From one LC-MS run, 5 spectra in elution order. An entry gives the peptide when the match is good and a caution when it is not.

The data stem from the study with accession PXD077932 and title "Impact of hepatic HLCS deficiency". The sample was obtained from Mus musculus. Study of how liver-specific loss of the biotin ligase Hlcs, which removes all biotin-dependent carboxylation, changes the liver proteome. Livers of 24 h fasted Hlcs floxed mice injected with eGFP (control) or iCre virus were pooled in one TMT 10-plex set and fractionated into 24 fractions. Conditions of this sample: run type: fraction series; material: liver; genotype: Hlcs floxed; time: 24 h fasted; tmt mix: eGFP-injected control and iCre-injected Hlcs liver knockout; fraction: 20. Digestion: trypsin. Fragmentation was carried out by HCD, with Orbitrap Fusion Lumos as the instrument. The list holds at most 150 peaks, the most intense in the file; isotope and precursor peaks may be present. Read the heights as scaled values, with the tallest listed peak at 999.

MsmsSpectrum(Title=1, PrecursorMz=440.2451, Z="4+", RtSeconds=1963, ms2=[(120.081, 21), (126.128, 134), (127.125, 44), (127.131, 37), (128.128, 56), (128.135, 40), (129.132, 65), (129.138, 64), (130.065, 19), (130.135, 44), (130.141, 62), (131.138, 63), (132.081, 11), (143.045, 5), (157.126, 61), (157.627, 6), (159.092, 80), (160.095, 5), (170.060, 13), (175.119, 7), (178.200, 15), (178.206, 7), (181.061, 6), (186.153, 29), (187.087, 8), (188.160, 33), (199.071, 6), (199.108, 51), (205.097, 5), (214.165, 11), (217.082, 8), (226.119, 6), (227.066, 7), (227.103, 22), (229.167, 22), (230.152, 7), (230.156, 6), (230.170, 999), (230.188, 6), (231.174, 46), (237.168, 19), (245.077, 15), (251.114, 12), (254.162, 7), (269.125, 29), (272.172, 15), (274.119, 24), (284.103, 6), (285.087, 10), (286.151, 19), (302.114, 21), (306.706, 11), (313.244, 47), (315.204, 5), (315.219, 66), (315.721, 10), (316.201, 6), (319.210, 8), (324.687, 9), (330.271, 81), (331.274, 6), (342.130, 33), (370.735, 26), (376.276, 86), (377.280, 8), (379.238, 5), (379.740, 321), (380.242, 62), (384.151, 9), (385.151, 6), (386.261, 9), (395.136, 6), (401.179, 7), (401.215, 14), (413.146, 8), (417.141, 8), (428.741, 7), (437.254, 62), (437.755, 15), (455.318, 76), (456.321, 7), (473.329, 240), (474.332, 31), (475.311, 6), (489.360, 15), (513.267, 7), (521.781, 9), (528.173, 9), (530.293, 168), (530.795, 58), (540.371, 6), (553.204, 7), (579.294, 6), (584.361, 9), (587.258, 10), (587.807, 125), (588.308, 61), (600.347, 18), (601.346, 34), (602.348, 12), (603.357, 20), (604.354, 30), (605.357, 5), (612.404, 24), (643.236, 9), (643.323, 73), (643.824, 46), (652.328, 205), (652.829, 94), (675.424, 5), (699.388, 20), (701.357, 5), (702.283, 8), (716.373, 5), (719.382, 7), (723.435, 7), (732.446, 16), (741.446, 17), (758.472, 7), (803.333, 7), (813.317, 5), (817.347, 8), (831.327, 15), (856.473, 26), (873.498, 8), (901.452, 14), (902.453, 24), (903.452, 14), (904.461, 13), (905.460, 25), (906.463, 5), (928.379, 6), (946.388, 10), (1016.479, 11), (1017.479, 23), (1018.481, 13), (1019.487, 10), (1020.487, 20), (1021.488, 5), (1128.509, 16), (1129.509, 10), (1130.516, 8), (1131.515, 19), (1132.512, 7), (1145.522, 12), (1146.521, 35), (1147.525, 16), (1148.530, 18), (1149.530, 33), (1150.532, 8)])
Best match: K(+229.16)PEDWDERPK(+229.16) - 99%
Formula: C73[13C]8H126N18[15N]2O23
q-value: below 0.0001
Observed mass: 1756.951 Da
Fragment matches: y1 376.276 | y2 473.329 | y2 2+ 237.168 | y3 2+ 315.219 | y4 758.472 | y4 2+ 379.740 | y5 873.498 | y5 2+ 437.254 | y6 2+ 530.293 | y7 2+ 587.807 | y8 2+ 652.328 | b2 455.318 | b3 584.361 | b4 699.388 | b8 2+ 643.323 | y3-NH3 612.404 | y3-NH3 2+ 306.706 | y4-NH3 741.446 | y4-H2O 2+ 370.735 | y5-NH3 856.473 | y5-NH3 2+ 428.741 | y6-NH3 2+ 521.781 | y7-NH3 2+ 579.294 | a1 330.271 | int PE-CO 199.108 | int ED-CO 217.082 | int ED-H2O 227.066 | int PE 227.103 | int ED 245.077 | int RP 254.162 | int DW-CO 274.119 | int ER 286.151 | int DW 302.114 | int PED 342.130 | int DER 401.179 | int DWD 417.141 | int WDER 587.258 | int PEDWD 643.236 | Imm-W 159.092 | intact tag 230.170 | reporter 126.128 | reporter 127.125 | reporter 127.131 | reporter 128.128 | reporter 128.135 | reporter 129.132 | reporter 129.138 | reporter 130.135 | reporter 130.141 | reporter 131.138 | Imm-W isotope 160.095 | intact tag isotope 231.174 | y3 2+ isotope 315.721 | a1 isotope 331.274 | y1 isotope 377.280 | y4 2+ isotope 380.242 | y5 2+ isotope 437.755 | b2 isotope 456.321 | y2 isotope 474.332 | y6 2+ isotope 530.795 | y7 2+ isotope 588.308 | b8 2+ isotope 643.824 | y8 2+ isotope 652.829

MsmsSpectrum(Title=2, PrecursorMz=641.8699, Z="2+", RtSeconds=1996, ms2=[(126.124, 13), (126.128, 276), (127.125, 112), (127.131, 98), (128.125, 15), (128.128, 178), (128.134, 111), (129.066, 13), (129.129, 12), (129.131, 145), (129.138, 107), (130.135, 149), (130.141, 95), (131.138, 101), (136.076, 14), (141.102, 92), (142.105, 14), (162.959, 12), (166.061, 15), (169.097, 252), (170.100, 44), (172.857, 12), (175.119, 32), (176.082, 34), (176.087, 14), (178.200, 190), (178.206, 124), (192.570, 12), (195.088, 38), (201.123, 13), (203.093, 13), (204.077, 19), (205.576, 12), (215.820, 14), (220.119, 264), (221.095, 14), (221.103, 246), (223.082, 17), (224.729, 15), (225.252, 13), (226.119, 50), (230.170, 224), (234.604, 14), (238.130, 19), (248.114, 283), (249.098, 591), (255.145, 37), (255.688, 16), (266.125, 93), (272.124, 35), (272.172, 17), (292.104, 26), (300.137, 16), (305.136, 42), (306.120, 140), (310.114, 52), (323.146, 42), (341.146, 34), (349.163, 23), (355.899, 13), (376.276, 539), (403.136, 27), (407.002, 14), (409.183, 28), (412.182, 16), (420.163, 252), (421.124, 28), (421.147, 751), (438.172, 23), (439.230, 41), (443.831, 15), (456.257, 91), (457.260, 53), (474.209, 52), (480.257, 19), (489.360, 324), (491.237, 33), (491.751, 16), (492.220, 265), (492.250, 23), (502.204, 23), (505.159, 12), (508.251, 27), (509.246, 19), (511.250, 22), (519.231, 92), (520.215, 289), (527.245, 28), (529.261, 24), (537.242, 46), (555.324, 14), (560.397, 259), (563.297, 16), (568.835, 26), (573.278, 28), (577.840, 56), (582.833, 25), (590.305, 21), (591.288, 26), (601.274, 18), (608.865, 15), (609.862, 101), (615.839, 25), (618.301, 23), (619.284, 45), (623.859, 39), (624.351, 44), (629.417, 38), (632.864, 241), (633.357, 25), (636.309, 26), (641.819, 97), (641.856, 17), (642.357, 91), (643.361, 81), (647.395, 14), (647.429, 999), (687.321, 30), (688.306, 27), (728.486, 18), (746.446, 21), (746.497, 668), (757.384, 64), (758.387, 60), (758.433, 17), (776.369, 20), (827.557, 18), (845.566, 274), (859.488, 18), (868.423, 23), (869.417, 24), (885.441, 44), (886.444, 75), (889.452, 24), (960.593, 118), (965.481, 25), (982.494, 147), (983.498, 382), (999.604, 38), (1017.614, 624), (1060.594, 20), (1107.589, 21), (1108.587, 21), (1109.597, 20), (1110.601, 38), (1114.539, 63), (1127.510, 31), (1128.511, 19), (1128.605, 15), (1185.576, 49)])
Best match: QHGDVVSAIK(+229.16) - 99%
Formula: C53[13C]4H96N15[15N]O17
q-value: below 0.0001
Observed mass: 1281.725 Da
Fragment matches: y1 376.276 | y2 489.360 | y3 560.397 | y4 647.429 | y5 746.497 | y6 845.566 | y7 960.593 | y8 1017.614 | y9 2+ 577.840 | b2 266.125 | b3 323.146 | b4 438.172 | b5 537.242 | b6 636.309 | y4-H2O 629.417 | y5-H2O 728.486 | y6-H2O 827.557 | y8-H2O 999.604 | y9-H2O 2+ 568.835 | b2-H2O 248.114 | b2-NH3 249.098 | b3-H2O 305.136 | b3-NH3 306.120 | b4-H2O 420.163 | b4-NH3 421.147 | b5-H2O 519.231 | b5-NH3 520.215 | b6-H2O 618.301 | b6-NH3 619.284 | b8-H2O 776.369 | b9-H2O 889.452 | a2 238.130 | a5 509.246 | prec-H2O 2+ 632.864 | prec-NH3 2+ 633.357 | int HG 195.088 | int GDV 272.124 | int HGD 310.114 | int HGDV 409.183 | intact tag 230.170 | reporter 126.124 | reporter 126.128 | reporter 127.125 | reporter 127.131 | reporter 128.125 | reporter 128.128 | reporter 128.134 | reporter 129.129 | reporter 129.131 | reporter 129.138 | reporter 130.135 | reporter 130.141 | reporter 131.138

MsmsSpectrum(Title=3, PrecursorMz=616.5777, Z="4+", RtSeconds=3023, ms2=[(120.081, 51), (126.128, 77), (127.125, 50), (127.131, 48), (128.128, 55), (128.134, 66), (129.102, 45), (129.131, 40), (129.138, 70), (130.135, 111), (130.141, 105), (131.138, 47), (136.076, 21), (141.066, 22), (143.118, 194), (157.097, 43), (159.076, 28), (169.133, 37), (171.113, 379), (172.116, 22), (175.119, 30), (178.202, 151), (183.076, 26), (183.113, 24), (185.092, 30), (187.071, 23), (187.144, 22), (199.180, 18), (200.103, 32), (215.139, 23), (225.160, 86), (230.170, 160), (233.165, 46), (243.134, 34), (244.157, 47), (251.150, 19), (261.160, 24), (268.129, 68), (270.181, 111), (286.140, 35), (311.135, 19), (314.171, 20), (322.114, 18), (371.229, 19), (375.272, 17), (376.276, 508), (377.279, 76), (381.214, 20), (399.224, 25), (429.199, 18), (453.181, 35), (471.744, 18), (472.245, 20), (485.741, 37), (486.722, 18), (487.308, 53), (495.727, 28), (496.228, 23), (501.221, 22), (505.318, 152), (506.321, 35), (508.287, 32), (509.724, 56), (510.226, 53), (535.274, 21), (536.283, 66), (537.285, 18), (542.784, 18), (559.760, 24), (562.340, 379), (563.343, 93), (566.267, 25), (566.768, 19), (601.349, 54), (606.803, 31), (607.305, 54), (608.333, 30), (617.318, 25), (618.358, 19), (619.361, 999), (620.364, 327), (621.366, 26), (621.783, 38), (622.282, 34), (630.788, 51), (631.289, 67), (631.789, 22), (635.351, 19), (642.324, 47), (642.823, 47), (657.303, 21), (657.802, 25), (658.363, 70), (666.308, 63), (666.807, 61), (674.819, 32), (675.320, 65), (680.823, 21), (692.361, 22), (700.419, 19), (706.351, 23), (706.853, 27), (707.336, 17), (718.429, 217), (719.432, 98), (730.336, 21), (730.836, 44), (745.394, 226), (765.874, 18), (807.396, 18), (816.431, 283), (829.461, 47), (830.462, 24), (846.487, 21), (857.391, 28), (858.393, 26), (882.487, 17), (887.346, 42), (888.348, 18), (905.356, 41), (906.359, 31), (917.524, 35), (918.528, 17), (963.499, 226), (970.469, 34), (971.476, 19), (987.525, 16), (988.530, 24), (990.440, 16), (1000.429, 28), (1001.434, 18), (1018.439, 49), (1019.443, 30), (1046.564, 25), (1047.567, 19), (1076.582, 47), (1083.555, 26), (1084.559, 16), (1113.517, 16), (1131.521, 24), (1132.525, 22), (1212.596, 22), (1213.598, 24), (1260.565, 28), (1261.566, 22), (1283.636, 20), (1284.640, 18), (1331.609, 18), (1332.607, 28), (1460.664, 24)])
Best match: unassigned
Observed mass: 2462.282 Da

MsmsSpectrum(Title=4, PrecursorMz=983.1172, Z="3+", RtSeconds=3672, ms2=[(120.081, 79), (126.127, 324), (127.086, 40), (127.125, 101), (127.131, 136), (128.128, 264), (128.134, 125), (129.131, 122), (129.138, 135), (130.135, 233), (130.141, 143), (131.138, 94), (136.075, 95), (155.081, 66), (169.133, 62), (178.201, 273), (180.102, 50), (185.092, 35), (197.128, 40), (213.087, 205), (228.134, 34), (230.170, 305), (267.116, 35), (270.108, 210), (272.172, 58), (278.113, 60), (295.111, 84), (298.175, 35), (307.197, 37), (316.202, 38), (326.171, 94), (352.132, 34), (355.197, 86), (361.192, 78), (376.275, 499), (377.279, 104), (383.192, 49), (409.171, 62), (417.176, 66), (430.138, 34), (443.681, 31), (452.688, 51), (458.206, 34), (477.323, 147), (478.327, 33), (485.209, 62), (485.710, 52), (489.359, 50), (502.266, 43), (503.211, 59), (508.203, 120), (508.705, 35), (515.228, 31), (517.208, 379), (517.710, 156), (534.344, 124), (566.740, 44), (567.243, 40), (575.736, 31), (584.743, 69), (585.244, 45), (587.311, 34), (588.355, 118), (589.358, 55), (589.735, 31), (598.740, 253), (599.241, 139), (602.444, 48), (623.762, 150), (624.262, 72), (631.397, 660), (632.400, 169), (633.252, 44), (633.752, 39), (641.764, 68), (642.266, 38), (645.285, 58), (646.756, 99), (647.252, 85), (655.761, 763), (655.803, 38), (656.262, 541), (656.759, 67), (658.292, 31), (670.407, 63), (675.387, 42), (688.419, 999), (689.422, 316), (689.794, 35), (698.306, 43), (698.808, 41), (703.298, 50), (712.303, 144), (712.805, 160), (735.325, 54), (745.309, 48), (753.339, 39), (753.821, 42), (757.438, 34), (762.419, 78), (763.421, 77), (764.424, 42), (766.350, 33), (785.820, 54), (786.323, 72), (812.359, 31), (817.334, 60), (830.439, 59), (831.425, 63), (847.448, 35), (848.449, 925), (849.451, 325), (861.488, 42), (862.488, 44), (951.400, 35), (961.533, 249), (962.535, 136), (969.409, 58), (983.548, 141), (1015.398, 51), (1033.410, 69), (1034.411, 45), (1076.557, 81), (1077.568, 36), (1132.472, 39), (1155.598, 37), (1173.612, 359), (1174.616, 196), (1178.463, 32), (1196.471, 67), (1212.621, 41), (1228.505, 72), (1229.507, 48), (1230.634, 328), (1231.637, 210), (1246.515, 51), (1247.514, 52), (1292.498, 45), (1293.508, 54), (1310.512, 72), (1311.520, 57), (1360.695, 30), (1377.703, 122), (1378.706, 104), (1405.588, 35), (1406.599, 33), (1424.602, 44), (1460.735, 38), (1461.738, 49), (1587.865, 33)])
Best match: (+229.16)-DM(+31.99)HGDSEYNIM(+15.99)FGPDIC(+57.02)GPGTK(+229.16) - 85%; else other - 15%
Formula: C119[13C]8H193N29[15N]2O43S3
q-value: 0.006
Observed mass: 2946.330 Da
Fragment matches: y1 376.275 | y2 477.323 | y3 534.344 | y4 631.397 | y4 2+ 316.202 | y5 688.419 | y6 848.449 | y7 961.533 | y8 1076.557 | y9 1173.612 | y9 2+ 587.311 | y10 1230.634 | y11 1377.703 | b3 645.285 | b5 817.334 | b5 2+ 409.171 | b6 2+ 452.688 | b7 1033.410 | b7 2+ 517.208 | b8 1196.471 | b8 2+ 598.740 | b9 1310.512 | b9 2+ 655.761 | b10 2+ 712.303 | b11 2+ 785.820 | y4-H2O 2+ 307.197 | y5-H2O 670.407 | y6-H2O 830.439 | y6-NH3 831.425 | y9-H2O 1155.598 | y10-H2O 1212.621 | y12-CH4SO 1460.735 | b6-H2O 2+ 443.681 | b7-H2O 1015.398 | b7-H2O 2+ 508.203 | b8-H2O 1178.463 | b8-H2O 2+ 589.735 | b9-H2O 1292.498 | b9-H2O 2+ 646.756 | b10-H2O 1405.588 | b10-H2O 2+ 703.298 | int GP-CO 127.086 | int GP 155.081 | int PD-CO 185.092 | int PD 213.087 | int NI 228.134 | int M(+15.99)F-CO 267.116 | int GPD 270.108 | int YN 278.113 | int M(+15.99)F 295.111 | int PDI 326.171 | int M(+15.99)FG 352.132 | int GPDI 383.192 | int FGPD 417.176 | Imm-F 120.081 | Imm-Y 136.075 | intact tag 230.170 | reporter 126.127 | reporter 127.125 | reporter 127.131 | reporter 128.128 | reporter 128.134 | reporter 129.131 | reporter 129.138 | reporter 130.135 | reporter 130.141 | reporter 131.138 | y1 isotope 377.279 | y2 isotope 478.327 | b7-H2O 2+ isotope 508.705 | b7 2+ isotope 517.710 | b8 2+ isotope 599.241 | y4 isotope 632.400 | b9-H2O 2+ isotope 647.252 | b9 2+ isotope 656.262 | b9 2+ 2nd isotope 656.759 | y5 isotope 689.422 | b10 2+ isotope 712.805 | b11 2+ isotope 786.323 | y6 isotope 849.451 | y7 isotope 962.535 | b7 isotope 1034.411 | y8 isotope 1077.568 | y9 isotope 1174.616 | y10 isotope 1231.637 | b9-H2O isotope 1293.508 | b9 isotope 1311.520 | y11 isotope 1378.706 | b10-H2O isotope 1406.599 | y12-CH4SO isotope 1461.738

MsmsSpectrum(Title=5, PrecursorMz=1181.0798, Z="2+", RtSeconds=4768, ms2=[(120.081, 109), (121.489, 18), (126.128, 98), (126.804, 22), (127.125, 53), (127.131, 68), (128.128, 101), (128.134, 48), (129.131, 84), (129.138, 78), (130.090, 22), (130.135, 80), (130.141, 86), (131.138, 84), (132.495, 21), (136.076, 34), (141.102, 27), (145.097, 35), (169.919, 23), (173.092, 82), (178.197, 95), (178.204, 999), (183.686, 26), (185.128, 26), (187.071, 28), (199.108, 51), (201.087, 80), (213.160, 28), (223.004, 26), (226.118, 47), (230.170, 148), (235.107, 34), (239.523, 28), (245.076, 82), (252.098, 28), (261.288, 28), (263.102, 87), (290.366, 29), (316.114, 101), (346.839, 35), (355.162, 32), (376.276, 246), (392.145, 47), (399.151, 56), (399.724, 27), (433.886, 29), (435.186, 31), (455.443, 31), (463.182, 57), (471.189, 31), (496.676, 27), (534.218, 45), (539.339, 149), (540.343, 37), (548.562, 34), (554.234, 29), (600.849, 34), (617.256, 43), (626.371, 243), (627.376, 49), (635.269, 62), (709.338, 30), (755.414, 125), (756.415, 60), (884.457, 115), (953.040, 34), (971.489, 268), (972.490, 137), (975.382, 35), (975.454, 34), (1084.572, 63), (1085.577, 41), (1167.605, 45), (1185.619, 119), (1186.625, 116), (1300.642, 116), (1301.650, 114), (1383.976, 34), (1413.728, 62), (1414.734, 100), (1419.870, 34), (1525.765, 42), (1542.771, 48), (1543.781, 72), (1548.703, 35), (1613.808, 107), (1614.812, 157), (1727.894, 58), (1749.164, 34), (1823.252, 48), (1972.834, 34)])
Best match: TAFDEAIAELDTLSEESYK(+229.16) - 99%
Formula: C101[13C]4H162N21[15N]O39
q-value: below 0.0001
Observed mass: 2360.145 Da
Fragment matches: y1 376.276 | y2 539.339 | y3 626.371 | y4 755.414 | y5 884.457 | y6 971.489 | y7 1084.572 | y8 1185.619 | y9 1300.642 | y10 1413.728 | y11 1542.771 | y12 1613.808 | b2 173.092 | b4 435.186 | b6 635.269 | y8-H2O 1167.605 | b6-H2O 617.256 | a2 145.097 | int DEA 316.114 | int FDE 392.145 | int AFDE 463.182 | Imm-F 120.081 | Imm-Y 136.076 | intact tag 230.170 | reporter 126.128 | reporter 127.125 | reporter 127.131 | reporter 128.128 | reporter 128.134 | reporter 129.131 | reporter 129.138 | reporter 130.135 | reporter 130.141 | reporter 131.138 | y2 isotope 540.343 | y3 isotope 627.376 | y4 isotope 756.415 | y6 isotope 972.490 | y7 isotope 1085.577 | y8 isotope 1186.625 | y9 isotope 1301.650 | y10 isotope 1414.734 | y11 isotope 1543.781 | y12 isotope 1614.812